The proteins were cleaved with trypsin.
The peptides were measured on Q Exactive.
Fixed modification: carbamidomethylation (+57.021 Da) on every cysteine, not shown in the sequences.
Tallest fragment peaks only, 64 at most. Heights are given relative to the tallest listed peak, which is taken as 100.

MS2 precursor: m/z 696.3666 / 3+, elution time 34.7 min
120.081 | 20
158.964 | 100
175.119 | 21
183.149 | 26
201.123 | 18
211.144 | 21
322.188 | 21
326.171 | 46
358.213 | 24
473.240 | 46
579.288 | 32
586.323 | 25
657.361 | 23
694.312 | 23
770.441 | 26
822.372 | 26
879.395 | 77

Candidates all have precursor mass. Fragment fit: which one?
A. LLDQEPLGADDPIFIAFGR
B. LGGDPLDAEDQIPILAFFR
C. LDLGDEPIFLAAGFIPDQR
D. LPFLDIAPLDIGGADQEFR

D, peptide LPFLDIAPLDIGGADQEFR. Matching the b and y ions to the spectrum gives 1 for A, 2 for B, 1 for C and 10 for D.

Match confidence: 99%
Explained peaks:
120.081 → F immonium
175.119 → y_1
183.149 → a_2
211.144 → b_2
322.188 → y_2
326.171 → PLD internal
358.213 → b_3
473.240 → PFLD internal
579.288 → y_4
586.323 → b_5
657.361 → PFLDIA internal
694.312 → y_5
770.441 → b_7
822.372 → y_7
879.395 → y_8